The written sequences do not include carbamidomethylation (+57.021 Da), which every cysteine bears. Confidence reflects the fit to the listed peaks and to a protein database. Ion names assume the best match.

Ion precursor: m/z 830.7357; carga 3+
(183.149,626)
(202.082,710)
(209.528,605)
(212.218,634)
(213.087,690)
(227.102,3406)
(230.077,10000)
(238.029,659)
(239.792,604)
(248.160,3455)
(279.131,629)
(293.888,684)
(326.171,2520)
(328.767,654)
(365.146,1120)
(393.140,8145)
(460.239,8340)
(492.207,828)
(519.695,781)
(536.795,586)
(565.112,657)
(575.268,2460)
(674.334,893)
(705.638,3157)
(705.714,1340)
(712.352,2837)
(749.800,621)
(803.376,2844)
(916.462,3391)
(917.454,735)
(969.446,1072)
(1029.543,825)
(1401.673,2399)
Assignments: 202.082 -> a2+, 213.087 -> DP internal, 227.102 -> PE internal, 230.077 -> b2+, 248.160 -> y2+, 279.131 -> y5-H2O++, 326.171 -> VPE internal, 365.146 -> a3+, 393.140 -> b3+, 460.239 -> y4+, 492.207 -> b4+, 575.268 -> y5+, 674.334 -> y6+, 803.376 -> y7+, 916.462 -> y8+, 1029.543 -> y9+, 1401.673 -> y12+
Candidate: DNYVPEVSALDQEIIEVDPDTK with an M+1 precursor
Certainty: probable
Formula: C108H169N25O42 | Theoretical neutral mass: 2488.1857 Da

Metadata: The sample analysed here came from Homo sapiens. Conditions of this sample: strain: primary adipose-derived stem cells; medium: StemPro E8 serum- and albumin-free medium; time: 24 h preconditioning; method: nanoUPLC C18 reversed phase, Q Exactive Plus, positive mode, label-free. Cleaved with trypsin. Note that fragmentation was by HCD.